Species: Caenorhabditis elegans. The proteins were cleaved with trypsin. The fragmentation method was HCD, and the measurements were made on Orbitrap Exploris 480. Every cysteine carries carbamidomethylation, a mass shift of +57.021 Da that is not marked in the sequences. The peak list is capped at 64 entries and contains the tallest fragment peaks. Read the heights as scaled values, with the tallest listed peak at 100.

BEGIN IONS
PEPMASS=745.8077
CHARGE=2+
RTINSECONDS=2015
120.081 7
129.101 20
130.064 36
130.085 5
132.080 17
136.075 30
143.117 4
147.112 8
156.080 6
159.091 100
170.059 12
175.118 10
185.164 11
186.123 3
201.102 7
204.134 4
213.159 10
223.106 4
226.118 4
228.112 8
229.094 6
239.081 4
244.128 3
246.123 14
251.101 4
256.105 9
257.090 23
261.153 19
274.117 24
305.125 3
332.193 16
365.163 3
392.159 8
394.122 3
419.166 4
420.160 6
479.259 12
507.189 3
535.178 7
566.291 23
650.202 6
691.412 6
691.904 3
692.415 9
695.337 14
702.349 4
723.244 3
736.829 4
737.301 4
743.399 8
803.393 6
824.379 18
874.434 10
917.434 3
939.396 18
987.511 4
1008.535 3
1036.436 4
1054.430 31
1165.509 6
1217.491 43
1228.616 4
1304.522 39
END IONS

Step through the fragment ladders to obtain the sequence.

The precursor's neutral mass is 1489.601 Da, given m/z 745.8077 and charge 2+.

In the y series, reading runs from the C-terminus and begins at water plus a proton (19.018):
y1 147.112: +128.094 = K
y2 261.153: +114.041 = N
y3 332.193: +71.040 = A
y4 479.259: +147.066 = F
y5 566.291: +87.032 = S
y6 695.337: +129.046 = E
y7 824.379: +129.042 = E
y8 939.396: +115.017 = D
y9 1054.430: +115.034 = D
y10 1217.491: +163.061 = Y
y11 1304.522: +87.031 = S
Gap from the last y ion to MH+: 186.09 = W

Matched to WSYDDEESFANK, 1489.600 Da calc.

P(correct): 99%
Matched peaks: 120.081 (imm F), 129.101 (y(1)-H2O+), 130.085 (y(1)-NH3+), 136.075 (imm Y), 147.112 (y(1)+), 159.091 (imm W), 223.106 (int. SY-CO), 244.128 (y(2)-NH3+), 246.123 (a(2)+), 251.101 (int. SY), 256.105 (b(2)-H2O+), 261.153 (y(2)+), 274.117 (b(2)+), 332.193 (y(3)+), 394.122 (int. YDD), 419.166 (b(3)-H2O+), 479.259 (y(4)+), 566.291 (y(5)+), 695.337 (y(6)+), 824.379 (y(7)+), 939.396 (y(8)+), 1054.430 (y(9)+), 1217.491 (y(10)+), 1304.522 (y(11)+)